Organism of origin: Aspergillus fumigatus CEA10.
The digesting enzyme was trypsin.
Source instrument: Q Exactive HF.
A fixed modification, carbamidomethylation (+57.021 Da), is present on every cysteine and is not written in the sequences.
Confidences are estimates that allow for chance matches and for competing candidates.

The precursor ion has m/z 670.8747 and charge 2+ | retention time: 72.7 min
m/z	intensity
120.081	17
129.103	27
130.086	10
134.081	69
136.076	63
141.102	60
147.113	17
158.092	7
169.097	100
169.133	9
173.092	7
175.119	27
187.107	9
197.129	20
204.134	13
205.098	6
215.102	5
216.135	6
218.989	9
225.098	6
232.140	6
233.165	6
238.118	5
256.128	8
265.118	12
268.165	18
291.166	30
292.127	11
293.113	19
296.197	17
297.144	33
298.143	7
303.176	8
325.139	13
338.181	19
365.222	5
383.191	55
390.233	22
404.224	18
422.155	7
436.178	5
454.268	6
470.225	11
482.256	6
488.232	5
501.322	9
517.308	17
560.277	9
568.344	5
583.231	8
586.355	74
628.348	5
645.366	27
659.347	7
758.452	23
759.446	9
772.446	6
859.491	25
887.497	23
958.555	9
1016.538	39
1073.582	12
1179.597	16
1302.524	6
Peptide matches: {"PAVDVSSVPVVSGK": 0.99}
Mods: none
Monoisotopic mass: 1339.7347 Da
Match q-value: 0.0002
Taxon: Aspergillus fumigatus
Matched peaks: y1-H2O = 129.103; y1-NH3 = 130.086; a2 = 141.102; y1 = 147.113; b2 = 169.097; internal VP-CO = 169.133; y2-NH3 = 187.107; internal VP = 197.129; y2 = 204.134; internal VD = 215.102; b3 = 268.165; y3 = 291.166; internal VPV = 296.197; b4 = 383.191; y4 = 390.233; a5 = 454.268; b5 = 482.256; y6-H2O = 568.344; y6 = 586.355; y9 = 859.491; y10 = 958.555; y11 = 1073.582